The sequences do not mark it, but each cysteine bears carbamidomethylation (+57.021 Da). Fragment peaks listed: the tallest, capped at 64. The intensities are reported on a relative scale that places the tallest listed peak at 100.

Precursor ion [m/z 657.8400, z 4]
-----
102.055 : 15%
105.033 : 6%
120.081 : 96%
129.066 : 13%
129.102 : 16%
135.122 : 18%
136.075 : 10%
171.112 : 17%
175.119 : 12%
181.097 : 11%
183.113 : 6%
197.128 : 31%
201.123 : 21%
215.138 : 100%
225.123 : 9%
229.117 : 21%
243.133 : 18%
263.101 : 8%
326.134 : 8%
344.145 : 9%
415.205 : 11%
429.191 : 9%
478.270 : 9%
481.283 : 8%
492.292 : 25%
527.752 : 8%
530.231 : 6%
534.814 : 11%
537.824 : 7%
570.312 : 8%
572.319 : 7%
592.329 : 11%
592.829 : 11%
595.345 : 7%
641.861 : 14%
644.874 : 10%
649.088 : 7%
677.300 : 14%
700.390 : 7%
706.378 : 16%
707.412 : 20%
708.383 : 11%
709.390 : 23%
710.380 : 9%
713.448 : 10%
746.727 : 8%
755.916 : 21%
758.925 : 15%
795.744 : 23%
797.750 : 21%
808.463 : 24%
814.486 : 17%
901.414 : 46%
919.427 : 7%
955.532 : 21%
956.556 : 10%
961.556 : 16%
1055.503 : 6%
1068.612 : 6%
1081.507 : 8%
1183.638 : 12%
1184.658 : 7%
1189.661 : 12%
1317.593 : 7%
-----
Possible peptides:
- EIFDSRGNPTVEVDLFTSKGLFR with an M+1 precursor, 90%
Modified residues: none | Calculated mass: 2626.3391 Da | Share of listed intensity explained: 65% | Bonds covered: 14 of 22 | Species: Homo sapiens | Neutral mass: 2627.331 Da (M+1 peak) | Stretches of unproven order: E1-I2, S5-N8, P9-T10, S18-K19, G20-F22
Assigned peaks: 102.055 (a(1)), 120.081 (imm(F)), 171.112 (internal-GL), 175.119 (y(1)), 183.113 (internal-TV-H2O), 201.123 (internal-TV), 215.138 (a(2)), 225.123 (b(2)-H2O), 229.117 (internal-VE), 243.133 (b(2)), 263.101 (internal-FD), 326.134 (internal-EVD-H2O), 344.145 (internal-EVD), 415.205 (internal-SRGN), 478.270 (y(8)^2+), 492.292 (y(4)), 534.814 (y(9)^2+), 570.312 (y(15)^3+), 592.329 (y(10)^2+), 592.829 (y(10)^2+ 13C), 641.861 (y(11)^2+), 706.378 (y(12)^2+), 707.412 (y(6)), 708.383 (y(19)^3+), 746.727 (y(20)^3+), 755.916 (y(13)^2+), 795.744 (y(21)^3+), 808.463 (y(7)), 901.414 (b(8)-H2O), 919.427 (b(8)), 955.532 (y(8)), 1068.612 (y(9)), 1183.638 (y(10))

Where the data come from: The origin of the sample is Homo sapiens. The sample was digested using trypsin. How were the ions fragmented? By HCD.